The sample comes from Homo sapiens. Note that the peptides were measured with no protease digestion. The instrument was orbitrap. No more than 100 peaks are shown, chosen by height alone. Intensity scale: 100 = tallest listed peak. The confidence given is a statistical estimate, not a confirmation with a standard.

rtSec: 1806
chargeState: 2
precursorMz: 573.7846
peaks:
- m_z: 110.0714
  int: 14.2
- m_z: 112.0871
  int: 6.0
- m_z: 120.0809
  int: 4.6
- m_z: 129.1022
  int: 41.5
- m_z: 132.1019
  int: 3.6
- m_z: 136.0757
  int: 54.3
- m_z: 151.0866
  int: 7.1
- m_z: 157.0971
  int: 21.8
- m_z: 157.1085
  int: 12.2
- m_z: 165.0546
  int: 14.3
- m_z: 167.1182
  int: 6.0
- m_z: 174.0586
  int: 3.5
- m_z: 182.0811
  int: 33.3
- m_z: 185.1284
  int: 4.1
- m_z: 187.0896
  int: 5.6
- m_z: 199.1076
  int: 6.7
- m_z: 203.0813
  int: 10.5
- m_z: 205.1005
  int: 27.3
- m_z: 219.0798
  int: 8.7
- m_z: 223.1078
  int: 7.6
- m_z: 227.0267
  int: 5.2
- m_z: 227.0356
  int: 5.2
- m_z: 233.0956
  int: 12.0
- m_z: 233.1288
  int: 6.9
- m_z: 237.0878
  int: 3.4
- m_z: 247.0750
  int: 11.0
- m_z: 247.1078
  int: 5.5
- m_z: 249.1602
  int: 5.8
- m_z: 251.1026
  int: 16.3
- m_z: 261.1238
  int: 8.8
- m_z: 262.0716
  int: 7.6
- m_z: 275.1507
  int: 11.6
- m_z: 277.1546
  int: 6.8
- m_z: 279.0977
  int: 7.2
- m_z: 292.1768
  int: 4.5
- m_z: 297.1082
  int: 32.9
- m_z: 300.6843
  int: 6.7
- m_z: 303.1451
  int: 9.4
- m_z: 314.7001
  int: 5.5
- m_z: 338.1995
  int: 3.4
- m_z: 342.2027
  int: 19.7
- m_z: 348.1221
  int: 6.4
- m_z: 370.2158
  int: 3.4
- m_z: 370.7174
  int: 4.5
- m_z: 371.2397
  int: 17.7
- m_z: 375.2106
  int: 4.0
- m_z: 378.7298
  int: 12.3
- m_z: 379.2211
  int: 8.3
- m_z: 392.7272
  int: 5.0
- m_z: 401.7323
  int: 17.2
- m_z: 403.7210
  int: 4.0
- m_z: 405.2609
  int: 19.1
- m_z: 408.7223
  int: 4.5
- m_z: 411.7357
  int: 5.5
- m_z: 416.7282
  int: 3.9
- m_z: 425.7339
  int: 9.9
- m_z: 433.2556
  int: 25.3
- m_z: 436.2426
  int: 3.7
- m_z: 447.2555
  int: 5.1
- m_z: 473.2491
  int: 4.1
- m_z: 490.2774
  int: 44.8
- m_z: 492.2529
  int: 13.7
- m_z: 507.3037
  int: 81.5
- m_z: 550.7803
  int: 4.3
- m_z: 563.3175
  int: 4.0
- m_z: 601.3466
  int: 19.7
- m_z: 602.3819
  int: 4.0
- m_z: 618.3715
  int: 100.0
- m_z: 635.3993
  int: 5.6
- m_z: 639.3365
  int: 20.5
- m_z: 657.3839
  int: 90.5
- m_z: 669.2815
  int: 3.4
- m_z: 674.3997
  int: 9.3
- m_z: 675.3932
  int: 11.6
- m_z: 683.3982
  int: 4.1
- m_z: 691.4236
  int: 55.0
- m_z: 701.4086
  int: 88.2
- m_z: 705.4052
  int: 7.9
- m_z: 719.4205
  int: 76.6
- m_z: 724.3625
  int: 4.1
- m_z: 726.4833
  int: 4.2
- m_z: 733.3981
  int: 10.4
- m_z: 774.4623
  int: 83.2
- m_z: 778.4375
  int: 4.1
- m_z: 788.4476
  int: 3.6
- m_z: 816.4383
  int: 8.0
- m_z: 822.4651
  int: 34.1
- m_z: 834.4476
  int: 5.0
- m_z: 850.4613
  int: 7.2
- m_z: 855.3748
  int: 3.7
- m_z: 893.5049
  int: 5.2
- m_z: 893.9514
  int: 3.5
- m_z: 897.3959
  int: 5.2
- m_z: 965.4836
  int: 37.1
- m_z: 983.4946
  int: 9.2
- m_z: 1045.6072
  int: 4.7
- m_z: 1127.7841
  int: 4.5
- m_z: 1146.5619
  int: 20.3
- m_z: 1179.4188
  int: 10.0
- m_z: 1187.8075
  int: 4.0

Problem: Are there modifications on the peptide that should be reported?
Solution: None.

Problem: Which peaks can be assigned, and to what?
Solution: 182.0811 [y1 +Y]; 297.1082 [y2 +D]; 433.2556 [b3 +RYI]; 490.2774 [b4 +G]; 618.3715 [b5 +K]; 719.4205 [b6 +T]; 850.4613 [b7 +M]; 425.7339 [b7 2+]; 965.4836 [b8 +D]; 279.0977 [y2-H2O]; 303.1451 [b2-NH3]; 473.2491 [b4-NH3]; 601.3466 [b5-NH3]; 300.6843 [b5-H2O 2+]; 701.4086 [b6-H2O]; 416.7282 [b7-H2O 2+]; 292.1768 [a2]; 405.2609 [a3]; 691.4236 [a6]; 822.4651 [a7]; 1146.5619 [precursor]; 348.1221 [internal-TMD]; 112.0871 [imm R-NH3]; 136.0757 [imm Y]

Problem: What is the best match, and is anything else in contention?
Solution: RYIGKTMDY
Estimated probability: 0.99

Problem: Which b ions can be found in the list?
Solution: b3, b4, b5, b6, b7 and b8.

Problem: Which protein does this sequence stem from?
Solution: Large ribosomal subunit protein uL24m (MRPL24, Q96A35), residues 96 to 104.